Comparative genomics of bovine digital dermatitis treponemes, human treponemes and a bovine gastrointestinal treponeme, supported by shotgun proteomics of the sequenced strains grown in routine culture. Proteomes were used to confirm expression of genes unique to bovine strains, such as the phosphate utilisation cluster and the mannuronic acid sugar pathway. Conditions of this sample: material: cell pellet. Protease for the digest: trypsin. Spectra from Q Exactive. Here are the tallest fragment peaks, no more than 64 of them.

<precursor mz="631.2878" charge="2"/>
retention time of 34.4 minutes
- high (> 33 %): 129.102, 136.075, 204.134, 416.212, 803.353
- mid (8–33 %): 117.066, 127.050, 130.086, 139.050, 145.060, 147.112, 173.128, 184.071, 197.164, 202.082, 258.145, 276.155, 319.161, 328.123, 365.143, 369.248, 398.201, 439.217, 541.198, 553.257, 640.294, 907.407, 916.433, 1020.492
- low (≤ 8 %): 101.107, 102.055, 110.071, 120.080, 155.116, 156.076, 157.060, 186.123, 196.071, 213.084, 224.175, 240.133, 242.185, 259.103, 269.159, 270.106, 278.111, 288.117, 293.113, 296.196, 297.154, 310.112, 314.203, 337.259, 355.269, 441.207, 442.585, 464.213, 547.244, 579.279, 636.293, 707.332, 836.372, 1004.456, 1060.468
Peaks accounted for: 147.112 -> y1; 276.155 -> y2; 439.217 -> y3; 553.257 -> y4; 640.294 -> y5; 803.353 -> y6; 916.433 -> y7; 145.060 -> b2; 202.082 -> b3; 259.103 -> b4; 129.102 -> y1-H2O; 130.086 -> y1-NH3; 258.145 -> y2-H2O; 127.050 -> b2-H2O; 184.071 -> b3-H2O; 328.123 -> b5-H2O; 441.207 -> b6-H2O; 117.066 -> a2; 278.111 -> internal NY; 293.113 -> internal YE; 365.143 -> internal YSN; 101.107 -> K immonium; 102.055 -> E immonium; 136.075 -> Y immonium
Best candidate: GSGGSIYSNYEK
Match confidence: 0.99
Modified residues: none; Error: -0.9 ppm; Protein: Alpha-2-macroglobulin domain-containing protein (HMPREF9195_01660, A0AA87NR55); Residues: 996-1007; Precursor neutral mass: 1260.561 Da
Further peaks fit a co-eluting peptide: KLLAEAGYPDGK (2+), giving 204.134 -> y2; 242.185 -> b2; 319.161 -> y3; 355.269 -> b3; 416.212 -> y4; 579.279 -> y5; 636.293 -> y6; 707.332 -> y7; 836.372 -> y8; 907.407 -> y9; 1020.492 -> y10